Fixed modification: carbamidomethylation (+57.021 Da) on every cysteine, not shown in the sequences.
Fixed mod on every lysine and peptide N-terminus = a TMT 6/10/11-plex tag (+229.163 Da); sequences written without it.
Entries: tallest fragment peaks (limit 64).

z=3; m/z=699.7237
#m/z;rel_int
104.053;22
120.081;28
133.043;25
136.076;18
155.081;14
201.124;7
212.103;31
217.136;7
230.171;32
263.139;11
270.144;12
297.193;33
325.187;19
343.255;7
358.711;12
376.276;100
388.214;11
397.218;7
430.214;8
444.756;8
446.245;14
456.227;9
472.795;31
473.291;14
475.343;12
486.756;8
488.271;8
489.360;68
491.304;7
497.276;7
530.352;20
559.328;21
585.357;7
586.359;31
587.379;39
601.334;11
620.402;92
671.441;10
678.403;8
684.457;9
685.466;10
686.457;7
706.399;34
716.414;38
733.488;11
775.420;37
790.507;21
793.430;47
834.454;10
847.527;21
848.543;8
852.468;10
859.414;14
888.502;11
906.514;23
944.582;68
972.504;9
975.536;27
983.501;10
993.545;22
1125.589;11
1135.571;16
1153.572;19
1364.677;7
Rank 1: TDLFSISCPGGIMLK (confidence 99%)
PTMs: only the fixed ones
Molecular formula: C88[13C]8H159N19[15N]2O26S2
Error: +3.7 ppm
Bond coverage: 13 of 14
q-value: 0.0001
Protein: Apolipoprotein M (Apom, P14630)
Location: 123-137
Organism: Rattus norvegicus
Stretches of unproven order: T1-D2
Ion assignments: imm(M) = 104.053 | imm(F) = 120.081 | imm(C(cam)) = 133.043 | int(PG) = 155.081 | int(SI) = 201.124 | int(PGG) = 212.103 | tag ion = 230.171 | int(PGGI) = 325.187 | y1 = 376.276 | b2 = 446.245 | int(PGGIM) = 456.227 | y7²⁺ = 472.795 | y2 = 489.360 | b3 = 559.328 | y3 = 620.402 | a4 = 678.403 | b4 = 706.399 | y4 = 733.488 | b5-H2O = 775.420 | y5 = 790.507 | b5 = 793.430 | y6 = 847.527 | b6-H2O = 888.502 | b6 = 906.514 | y7 = 944.582 | b7-H2O = 975.536 | b7 = 993.545 | a8 = 1125.589 | b8-H2O = 1135.571 | b8 = 1153.572 | b11 = 1364.677

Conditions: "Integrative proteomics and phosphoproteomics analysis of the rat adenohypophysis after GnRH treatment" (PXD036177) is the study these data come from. The sample was obtained from Rattus norvegicus. The sample: material: adenohypophysis; multiplexed conditions: negative control and GnRH (gonadorelin) treated. Proteins were cut into peptides with trypsin. For these measurements the instrument was Q Exactive HF and fragmentation was done by HCD.